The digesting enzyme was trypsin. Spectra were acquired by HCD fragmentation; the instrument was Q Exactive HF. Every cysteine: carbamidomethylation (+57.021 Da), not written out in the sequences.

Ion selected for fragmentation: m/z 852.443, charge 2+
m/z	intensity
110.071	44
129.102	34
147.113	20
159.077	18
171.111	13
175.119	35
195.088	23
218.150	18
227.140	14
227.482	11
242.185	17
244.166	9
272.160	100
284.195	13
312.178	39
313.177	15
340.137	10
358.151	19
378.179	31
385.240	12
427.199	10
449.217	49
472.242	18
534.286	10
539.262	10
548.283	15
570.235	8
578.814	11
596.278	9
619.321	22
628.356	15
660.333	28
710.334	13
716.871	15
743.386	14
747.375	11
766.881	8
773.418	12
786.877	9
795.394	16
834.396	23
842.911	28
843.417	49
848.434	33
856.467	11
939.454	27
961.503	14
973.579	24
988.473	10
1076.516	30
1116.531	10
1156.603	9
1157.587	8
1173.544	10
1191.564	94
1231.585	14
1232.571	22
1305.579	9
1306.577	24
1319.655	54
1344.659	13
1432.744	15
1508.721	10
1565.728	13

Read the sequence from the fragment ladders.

For precursor m/z 852.443 and charge 2+: neutral mass 1702.871 Da.

With water plus a proton (19.018) as the starting point, the y ladder from the C-terminus reads:
y1 147.113: +128.095 = K
y2 218.150: +71.037 = A
y3 378.179: +160.029 = C(+57.02)
y4 449.217: +71.038 = A
y5 548.283: +99.066 = V
y6 619.321: +71.038 = A
y7 747.375: +128.054 = Q
y8 848.434: +101.059 = T
y9 961.503: +113.069 = L/I
y11 1191.564: +230.061 = possibly D + D
y12 1319.655: +128.091 = K
y13 1432.744: +113.089 = L/I
From the final y ion to the whole peptide (MH+): 271.13 = possibly D + R

The b ions, taken from the N-terminus, build up from a proton (1.007):
b2 159.077: +158.070 = possibly A + S, or G + T
b3 272.160: +113.083 = L/I
b4 385.240: +113.080 = L/I
b6 628.356: +243.116 = possibly D + K, or G + W, or R + S
b7 743.386: +115.030 = D
b8 856.467: +113.081 = L/I
b(n) 1156.603: +300.136 = possibly H + Y, or N + W

b 628.356 plus y 1191.564 differs from the neutral mass plus two protons by 115.03 = D

Result: [158.070 Da]LLKDDLTQAVACAK, incomplete where a mass is shown. L stands for leucine or isoleucine, which have the same mass.

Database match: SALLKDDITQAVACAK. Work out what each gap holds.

158.070 = SA (calculated 158.069)
The whole peptide comes to 1702.892 Da, against 1702.871 measured.

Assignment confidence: 90%
Peak labels:
y1-H2O	129.10
y1	147.11
b2	159.08
int. AV	171.11
y2	218.15
int. LK	242.19
a3	244.17
b3	272.16
y3	378.18
b4	385.24
y4	449.22
int. LKDD	472.24
b10-H2O++	534.29
y5	548.28
b11++	578.81
y11++	596.28
y6	619.32
b6	628.36
y12++	660.33
y13++	716.87
b7	743.39
y7	747.38
y14++	773.42
y8	848.43
b8	856.47
y9	961.50
b11	1156.60
y11-H2O	1173.54
y11	1191.56
y12	1319.66
y13	1432.74